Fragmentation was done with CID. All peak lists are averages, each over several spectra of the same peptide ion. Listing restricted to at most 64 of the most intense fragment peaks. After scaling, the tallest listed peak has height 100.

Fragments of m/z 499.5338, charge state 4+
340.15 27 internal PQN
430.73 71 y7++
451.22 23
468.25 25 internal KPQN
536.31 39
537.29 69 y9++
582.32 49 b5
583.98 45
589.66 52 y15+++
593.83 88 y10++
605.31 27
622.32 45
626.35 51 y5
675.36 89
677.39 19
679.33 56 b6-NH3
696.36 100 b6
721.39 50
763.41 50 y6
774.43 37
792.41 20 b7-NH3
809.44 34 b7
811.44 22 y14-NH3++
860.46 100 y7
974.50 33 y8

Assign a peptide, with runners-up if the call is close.
DIKPQNLLVNPHTHQLK
Confidence: 0.99